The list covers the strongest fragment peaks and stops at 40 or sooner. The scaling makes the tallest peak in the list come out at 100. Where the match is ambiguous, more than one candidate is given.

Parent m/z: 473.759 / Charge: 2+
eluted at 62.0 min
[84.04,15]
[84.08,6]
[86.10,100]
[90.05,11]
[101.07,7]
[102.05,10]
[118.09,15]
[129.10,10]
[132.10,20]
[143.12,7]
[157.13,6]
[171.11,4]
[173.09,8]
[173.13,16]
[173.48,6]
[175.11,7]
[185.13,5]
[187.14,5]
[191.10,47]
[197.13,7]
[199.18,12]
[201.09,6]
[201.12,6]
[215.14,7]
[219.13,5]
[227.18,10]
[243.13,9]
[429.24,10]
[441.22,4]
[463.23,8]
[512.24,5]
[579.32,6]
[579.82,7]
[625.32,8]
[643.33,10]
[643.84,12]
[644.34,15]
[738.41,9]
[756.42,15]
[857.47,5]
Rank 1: ILAEDTITA, 0.98
PTMs: none; Calculated monoisotopic mass: 945.5019 Da; Backbone bonds with an ion: 4 of 8; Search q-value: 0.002; Order not fixed by the main ion series: A3-T6
Fragment ions: 90.05 (y1) | 191.10 (y2) | 227.18 (b2) | 643.33 (b6) | 756.42 (b7) | 857.47 (b8) | 173.09 (y2-H2O) | 625.32 (b6-H2O) | 738.41 (b7-H2O) | 199.18 (a2) | 157.13 (LA-CO internal) | 185.13 (LA internal) | 187.14 (TI-CO internal) | 197.13 (TI-H2O internal) | 201.09 (AE internal) | 215.14 (TI internal) | 84.04 (immonium E-H2O) | 86.10 (immonium L/I) | 102.05 (immonium E)

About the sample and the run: Sample from Homo sapiens. Sample details: run type: fraction series; strain: SK-N-MC expressing HLA-A*02:01; material: cells; health: Ewing sarcoma; treatment: interferon gamma; dose: 100 IU/mL; time: 24 h; extract: HLA class I peptides (bb7.2 immunoprecipitation); fraction: 6. No protease digestion was performed before the peptides were measured. Recorded with HCD fragmentation (instrument: Orbitrap Fusion).